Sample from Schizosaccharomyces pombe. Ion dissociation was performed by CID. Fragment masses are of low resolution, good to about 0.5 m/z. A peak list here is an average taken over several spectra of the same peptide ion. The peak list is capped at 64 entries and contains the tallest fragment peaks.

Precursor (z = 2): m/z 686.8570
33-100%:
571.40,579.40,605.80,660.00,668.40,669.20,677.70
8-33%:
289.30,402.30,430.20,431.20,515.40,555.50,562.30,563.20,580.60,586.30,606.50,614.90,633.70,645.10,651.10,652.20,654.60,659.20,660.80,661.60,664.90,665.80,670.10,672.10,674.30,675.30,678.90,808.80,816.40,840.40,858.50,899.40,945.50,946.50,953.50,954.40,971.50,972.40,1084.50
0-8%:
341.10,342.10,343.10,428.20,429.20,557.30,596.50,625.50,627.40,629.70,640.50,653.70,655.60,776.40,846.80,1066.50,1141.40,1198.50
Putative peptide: SGSPVEETAILNR (99%)
Modifications: none; Monoisotopic mass: 1371.6994 Da; Bond coverage: 9 of 12; Protein match: ENTH domain-containing protein C19F8.03c (SPBC19F8.03c, O60167); Residues whose order the peaks leave open: S1-G2, P4-V5, E7-T8
Marked peaks:
* 289.30 = y2+
* 402.30 = y3+
* 515.40 = y4+
* 586.30 = y5+
* 816.40 = y7+
* 945.50 = y8+
* 571.40 = y10++
* 614.90 = y11++
* 428.20 = b5+
* 557.30 = b6+
* 858.50 = b9+
* 971.50 = b10+
* 1084.50 = b11+
* 1198.50 = b12+
* 605.80 = y11-H2O++
* 668.40 = b7-H2O+
* 840.40 = b9-H2O+
* 953.50 = b10-H2O+
* 1066.50 = b11-H2O+
* 677.70 = precursor-H2O++
* 946.50 = y8+ iso1
* 954.40 = b10-H2O+ iso1
* 972.40 = b10+ iso1